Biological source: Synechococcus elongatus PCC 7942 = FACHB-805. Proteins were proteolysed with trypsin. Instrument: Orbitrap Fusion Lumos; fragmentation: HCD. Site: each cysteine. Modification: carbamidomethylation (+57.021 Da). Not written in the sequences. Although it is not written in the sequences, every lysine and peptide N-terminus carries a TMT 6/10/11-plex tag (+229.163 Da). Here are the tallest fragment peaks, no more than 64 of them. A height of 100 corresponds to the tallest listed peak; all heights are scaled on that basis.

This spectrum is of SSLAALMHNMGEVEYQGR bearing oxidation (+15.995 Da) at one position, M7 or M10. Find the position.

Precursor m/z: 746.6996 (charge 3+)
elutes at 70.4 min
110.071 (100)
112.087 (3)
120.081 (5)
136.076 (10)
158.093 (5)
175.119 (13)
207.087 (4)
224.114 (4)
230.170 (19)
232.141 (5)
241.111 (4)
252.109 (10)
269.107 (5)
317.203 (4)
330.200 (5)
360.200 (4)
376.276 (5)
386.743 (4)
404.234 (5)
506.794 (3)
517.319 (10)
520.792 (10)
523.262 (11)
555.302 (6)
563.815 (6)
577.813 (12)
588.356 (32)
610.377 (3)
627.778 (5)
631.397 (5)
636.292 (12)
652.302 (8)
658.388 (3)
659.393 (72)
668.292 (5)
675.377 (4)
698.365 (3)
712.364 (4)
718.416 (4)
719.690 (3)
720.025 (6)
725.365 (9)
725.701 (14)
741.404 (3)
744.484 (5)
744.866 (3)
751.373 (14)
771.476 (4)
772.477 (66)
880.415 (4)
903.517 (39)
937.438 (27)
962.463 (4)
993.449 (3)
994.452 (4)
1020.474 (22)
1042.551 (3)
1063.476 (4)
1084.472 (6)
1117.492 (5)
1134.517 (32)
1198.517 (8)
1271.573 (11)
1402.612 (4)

For b8^2 at 520.792, b9^2 at 577.813 and b7 at 903.517, M10 gives a match and placement on M7 gives none. M10 bears the modification, and the peptide is SSLAALMHNM[+15.9949]GEVEYQGR.

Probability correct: 0.99
Peaks accounted for:
mz,ion
110.07,immonium H
112.09,immonium R-NH3
136.08,immonium Y
158.09,y1-NH3
175.12,y1
224.11,internal HN-CO
230.17,cleaved tag
232.14,y2
241.11,internal MH-CO
252.11,internal HN
269.11,internal MH
317.20,b1
360.20,y3
404.23,b2
517.32,b3
520.79,b8^2
523.26,y4
577.81,b9^2
588.36,b4
631.40,a5
636.29,y11-CH4SO^2
652.30,y5
659.39,b5
668.29,y11^2
725.37,precursor-CH4SO^3
725.70,precursor-CH4SO^3+i
744.48,a6
751.37,y6
772.48,b6
880.42,y7
903.52,b7
937.44,y8
1020.47,y9-CH4SO
1084.47,y9
1134.52,y10-CH4SO
1198.52,y10
1271.57,y11-CH4SO
1402.61,y12-CH4SO